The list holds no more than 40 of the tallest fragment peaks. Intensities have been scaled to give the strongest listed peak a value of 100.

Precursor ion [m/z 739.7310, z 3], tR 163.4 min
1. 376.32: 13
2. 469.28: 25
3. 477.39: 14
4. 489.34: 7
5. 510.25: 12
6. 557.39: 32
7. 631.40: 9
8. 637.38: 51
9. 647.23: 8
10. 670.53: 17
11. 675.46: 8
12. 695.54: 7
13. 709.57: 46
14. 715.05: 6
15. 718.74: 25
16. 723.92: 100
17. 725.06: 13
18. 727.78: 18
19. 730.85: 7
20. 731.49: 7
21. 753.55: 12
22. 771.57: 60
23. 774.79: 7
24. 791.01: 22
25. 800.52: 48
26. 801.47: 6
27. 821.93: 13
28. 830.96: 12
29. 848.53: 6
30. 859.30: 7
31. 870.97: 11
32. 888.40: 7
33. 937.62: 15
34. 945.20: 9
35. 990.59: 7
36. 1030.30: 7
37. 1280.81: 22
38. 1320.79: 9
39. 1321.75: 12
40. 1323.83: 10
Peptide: (tmt)-VIDLTPPWEHYC(cam)TK(tmt) (0.99)
Molecular formula: C97[13C]8H159N21[15N]2O27S; Monoisotopic mass: 2216.1706 Da; Cleavages seen: 11 of 13; From protein: Auxilin (DNAJC6, O75061); Location: 371-384; Protein's organism: Homo sapiens; Precursor neutral mass: 2216.171 Da
Fragment matches: y9(2+) = 723.92; b5 = 771.57; y3 = 637.38; y4 = 800.52; b10(2+) = 709.57; b3 = 557.39; y5(2+) = 469.28; b9 = 1280.81; b11(2+) = 791.01; b4 = 670.53; y5 = 937.62; y2 = 477.39; y11-H2O(2+) = 821.93; y1 = 376.32; y11(2+) = 830.96; b5-H2O = 753.55; b12(2+) = 870.97; y13(2+) = 945.20; y8(2+) = 675.46; y12(2+) = 888.40; y10(2+) = 774.79; y4 M+1 = 801.47; y9-H2O(2+) = 715.05

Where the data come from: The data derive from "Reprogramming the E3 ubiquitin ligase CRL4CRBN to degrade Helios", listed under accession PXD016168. Sample origin: Homo sapiens. Sample conditions: run type: fraction series; strain: Jurkat; material: cells; health: T-cell acute lymphoblastic leukemia cell line; time: 4 hours; tmt channels: vehicle (DMSO) x3, ALV1 1 µM, ALV2 1 µM; fraction: 16. Proteolysis was carried out with trypsin. Instrument = Orbitrap Fusion Lumos; fragmentation = CID. Fragments were measured at unit resolution, so match them within 0.5 m/z.